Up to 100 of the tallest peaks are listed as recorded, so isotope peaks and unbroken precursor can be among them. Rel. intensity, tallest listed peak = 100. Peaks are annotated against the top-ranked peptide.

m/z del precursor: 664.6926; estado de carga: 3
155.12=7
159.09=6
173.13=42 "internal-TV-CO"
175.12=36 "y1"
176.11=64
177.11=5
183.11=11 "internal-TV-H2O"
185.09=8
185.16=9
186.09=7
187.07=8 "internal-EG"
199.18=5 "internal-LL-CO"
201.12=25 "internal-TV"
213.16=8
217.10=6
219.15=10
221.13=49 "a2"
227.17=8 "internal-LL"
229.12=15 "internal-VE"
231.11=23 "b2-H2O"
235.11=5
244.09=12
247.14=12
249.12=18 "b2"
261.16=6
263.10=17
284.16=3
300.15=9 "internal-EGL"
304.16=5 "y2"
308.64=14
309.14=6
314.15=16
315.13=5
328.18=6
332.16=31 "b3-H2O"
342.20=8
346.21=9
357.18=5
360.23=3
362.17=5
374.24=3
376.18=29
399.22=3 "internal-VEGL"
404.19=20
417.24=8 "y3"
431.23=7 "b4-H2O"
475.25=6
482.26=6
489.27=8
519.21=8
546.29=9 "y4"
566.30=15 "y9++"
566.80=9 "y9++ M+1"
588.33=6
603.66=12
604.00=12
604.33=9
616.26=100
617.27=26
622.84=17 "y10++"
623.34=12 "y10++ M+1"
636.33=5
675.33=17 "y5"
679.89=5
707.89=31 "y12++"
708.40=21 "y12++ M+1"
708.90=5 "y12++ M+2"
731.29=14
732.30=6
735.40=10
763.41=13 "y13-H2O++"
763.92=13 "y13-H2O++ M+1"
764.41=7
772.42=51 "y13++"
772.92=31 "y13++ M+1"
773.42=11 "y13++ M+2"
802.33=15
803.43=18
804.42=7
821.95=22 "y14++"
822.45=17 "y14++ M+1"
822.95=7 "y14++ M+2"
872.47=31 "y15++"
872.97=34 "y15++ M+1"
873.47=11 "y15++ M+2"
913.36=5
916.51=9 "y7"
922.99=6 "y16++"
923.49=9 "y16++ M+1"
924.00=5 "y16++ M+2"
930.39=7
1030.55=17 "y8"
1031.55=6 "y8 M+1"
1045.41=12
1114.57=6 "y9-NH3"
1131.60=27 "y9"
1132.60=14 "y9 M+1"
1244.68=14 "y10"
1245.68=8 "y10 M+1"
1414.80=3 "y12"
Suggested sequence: FTTVEGLLTNLKEELER 0.99
PTMs: none | Elemental formula: C88H146N22O30 | Calculated mass: 1991.0575 Da | Precursor error: -0.8 ppm | Share of listed intensity explained: 57% | Backbone bonds with an ion: 14 of 16 | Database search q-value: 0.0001 | Protein: Zinc finger ZPR1-type domain-containing protein (TRIADDRAFT_63291, B3RTP6) | Residues: 317-333 | Observed mass: 1991.056 Da
Probably co-isolated: FDLIFVVLDQADPDNDR (3+, m/z 664.66): b2 263.10; b3 376.18; y3 404.19; b4 489.27; y4 519.21; y5 616.26; b5 636.33; y6 731.29; b6 735.40; y7 802.33; y8 930.39; y9 1045.41

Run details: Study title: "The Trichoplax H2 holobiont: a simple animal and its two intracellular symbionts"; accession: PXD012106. The sample originates from Trichoplax sp. H2. Sample details: material: whole animals. Digestion: trypsin. The measurements used Q Exactive as the mass spectrometer and HCD for fragmentation.